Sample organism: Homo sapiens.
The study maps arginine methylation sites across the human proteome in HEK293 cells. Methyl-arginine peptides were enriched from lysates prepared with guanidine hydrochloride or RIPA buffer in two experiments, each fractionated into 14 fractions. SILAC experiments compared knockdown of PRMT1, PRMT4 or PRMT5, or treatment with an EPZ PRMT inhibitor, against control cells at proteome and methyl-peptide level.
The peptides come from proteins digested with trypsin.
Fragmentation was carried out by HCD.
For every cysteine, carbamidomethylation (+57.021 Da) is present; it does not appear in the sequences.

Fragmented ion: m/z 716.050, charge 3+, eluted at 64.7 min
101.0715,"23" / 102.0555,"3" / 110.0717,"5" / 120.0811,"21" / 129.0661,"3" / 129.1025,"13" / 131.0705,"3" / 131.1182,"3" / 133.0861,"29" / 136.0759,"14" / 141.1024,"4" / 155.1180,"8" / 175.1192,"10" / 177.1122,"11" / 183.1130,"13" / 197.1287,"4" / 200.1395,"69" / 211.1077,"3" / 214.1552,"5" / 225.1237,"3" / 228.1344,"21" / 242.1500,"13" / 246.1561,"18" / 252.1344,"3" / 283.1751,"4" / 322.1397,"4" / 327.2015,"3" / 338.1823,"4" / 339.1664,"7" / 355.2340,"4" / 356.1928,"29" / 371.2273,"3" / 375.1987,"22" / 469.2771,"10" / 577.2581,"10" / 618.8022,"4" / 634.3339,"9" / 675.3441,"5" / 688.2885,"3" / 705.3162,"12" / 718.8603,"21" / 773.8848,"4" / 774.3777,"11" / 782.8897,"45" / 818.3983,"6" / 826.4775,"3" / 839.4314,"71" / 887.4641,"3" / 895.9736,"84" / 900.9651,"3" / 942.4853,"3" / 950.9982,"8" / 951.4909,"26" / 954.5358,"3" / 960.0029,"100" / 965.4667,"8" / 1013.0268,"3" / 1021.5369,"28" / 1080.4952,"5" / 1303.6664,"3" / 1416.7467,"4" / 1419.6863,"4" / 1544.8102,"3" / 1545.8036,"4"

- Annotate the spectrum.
  101.0715 is imm Q; 102.0555 is imm E; 120.0811 is imm F; 175.1192 is y1; 200.1395 is a2; 211.1077 is b2-NH3; 214.1552 is int LQ-CO; 228.1344 is b2; 242.1500 is int LQ; 246.1561 is y2; 338.1823 is b3-H2O; 339.1664 is b3-NH3; 355.2340 is int LQL; 356.1928 is b3; 375.1987 is y3; 469.2771 is b4; 577.2581 is y5; 618.8022 is y10++; 675.3441 is y11++; 688.2885 is y6-NH3; 705.3162 is y6; 718.8603 is y12++; 773.8848 is y13-H2O++; 774.3777 is y13-NH3++; 782.8897 is y13++; 818.3983 is y7; 839.4314 is y14++; 887.4641 is y15-NH3++; 895.9736 is y15++; 942.4853 is b16-NH3++; 950.9982 is b16++; 951.4909 is y16-NH3++; 960.0029 is y16++; 965.4667 is y8; 1080.4952 is y9; 1419.6863 is y12-NH3

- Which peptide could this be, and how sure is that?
  NLQLIQSIRDFLQSDEAR
Reliability: almost certain

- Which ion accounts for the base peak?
  The m/z 960.0029 peak is y16++, meaning the last 16 residues (QLIQSIRDFLQSDEAR), charge 2+.

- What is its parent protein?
  E3 ubiquitin-protein ligase ZNF598 (ZNF598, Q86UK7), residues 757 to 774.

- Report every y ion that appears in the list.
  y1, y2, y3, y5, y6, y7, y8, y9, y10, y11, y12, y13, y14, y15 and y16.